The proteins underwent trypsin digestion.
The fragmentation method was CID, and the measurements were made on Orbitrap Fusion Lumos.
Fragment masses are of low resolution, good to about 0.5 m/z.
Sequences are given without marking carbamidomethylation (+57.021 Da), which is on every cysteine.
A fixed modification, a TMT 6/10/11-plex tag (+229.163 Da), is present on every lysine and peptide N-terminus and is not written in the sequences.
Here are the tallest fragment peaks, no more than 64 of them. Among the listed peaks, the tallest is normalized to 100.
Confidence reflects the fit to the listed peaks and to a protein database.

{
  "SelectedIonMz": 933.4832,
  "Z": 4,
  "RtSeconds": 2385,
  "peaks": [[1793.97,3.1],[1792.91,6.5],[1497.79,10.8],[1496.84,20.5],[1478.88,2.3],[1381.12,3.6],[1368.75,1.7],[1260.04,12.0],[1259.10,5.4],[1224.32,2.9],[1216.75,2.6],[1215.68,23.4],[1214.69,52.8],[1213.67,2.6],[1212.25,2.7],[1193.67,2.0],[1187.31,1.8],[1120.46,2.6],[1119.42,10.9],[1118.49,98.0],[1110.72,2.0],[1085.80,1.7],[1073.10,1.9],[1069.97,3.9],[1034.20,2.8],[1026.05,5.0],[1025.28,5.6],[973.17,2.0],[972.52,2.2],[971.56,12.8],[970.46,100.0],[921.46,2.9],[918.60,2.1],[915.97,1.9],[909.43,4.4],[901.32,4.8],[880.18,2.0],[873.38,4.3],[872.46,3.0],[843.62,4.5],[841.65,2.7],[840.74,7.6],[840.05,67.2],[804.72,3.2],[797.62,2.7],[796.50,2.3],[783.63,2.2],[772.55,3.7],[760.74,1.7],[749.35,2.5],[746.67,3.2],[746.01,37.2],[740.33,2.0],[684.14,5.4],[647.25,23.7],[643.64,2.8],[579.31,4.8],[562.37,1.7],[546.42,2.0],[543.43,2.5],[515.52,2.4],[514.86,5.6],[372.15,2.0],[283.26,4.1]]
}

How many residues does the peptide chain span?
32 residues.

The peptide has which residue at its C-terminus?
Residue: lysine (K).

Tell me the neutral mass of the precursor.
A neutral mass of 3729.904 Da follows from (m/z − 1.00728) × 4.

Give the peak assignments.
643.64 → y9++
970.46 → y15++
1118.49 → y18++ +PAQ
746.01 → y18+++
1259.10 → y21++ +PGQ
840.05 → y21+++
515.52 → b3 +EGV
772.55 → b6 +GEA
843.62 → b7 +A
1214.69 → b11
1368.75 → b13 +PG
1496.84 → b14 +Q
1792.91 → b17 +PAQ
1478.88 → b14-H2O
1215.68 → b11 13C
1497.79 → b14 13C
1793.97 → b17 13C

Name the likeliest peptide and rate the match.
EGVGEAAQGGEPGQPAQPPPQPHPPPPQQQHK (99%)

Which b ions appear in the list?
b3, b6, b7, b11, b13, b14 and b17.

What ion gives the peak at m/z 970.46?
m/z 970.46 = y15++; the last 15 residues (PPPQPHPPPPQQQHK), charge 2+.